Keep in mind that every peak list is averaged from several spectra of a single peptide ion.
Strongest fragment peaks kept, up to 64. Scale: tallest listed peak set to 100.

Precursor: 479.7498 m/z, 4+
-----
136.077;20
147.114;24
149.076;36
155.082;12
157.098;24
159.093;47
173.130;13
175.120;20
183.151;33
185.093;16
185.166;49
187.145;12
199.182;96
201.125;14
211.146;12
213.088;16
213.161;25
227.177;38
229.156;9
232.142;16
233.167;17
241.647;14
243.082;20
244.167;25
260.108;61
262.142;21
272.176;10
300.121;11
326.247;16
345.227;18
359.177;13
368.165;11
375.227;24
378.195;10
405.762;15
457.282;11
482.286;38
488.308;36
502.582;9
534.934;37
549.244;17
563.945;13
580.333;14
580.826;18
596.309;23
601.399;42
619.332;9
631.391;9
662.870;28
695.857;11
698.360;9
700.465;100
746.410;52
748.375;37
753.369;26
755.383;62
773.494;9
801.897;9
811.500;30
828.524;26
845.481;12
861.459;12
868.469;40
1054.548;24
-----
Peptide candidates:
1) LLSPDAQHWLGTDHLGR (secure, 99%)
Modified residues: none; Calculated monoisotopic mass: 1914.9700 Da; Matched intensity: 37%; Backbone bonds with an ion: 13 of 16; Organism: Escherichia coli; Stretches of unproven order: A6-Q7, T12-D13
Matched peaks:
175.120	y1
232.142	y2
345.227	y3
482.286	y4
241.647	y4++
698.360	y6
755.383	y7
378.195	y7++
868.469	y8
1054.548	y9
596.309	y10++
695.857	y12++
753.369	y13++
502.582	y13+++
801.897	y14++
534.934	y14+++
563.945	y15+++
227.177	b2
199.182	a2
300.121	int SPD
549.244	int PDAQH
159.093	W immonium

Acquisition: The sample was obtained from Escherichia coli. The method of fragmentation was HCD.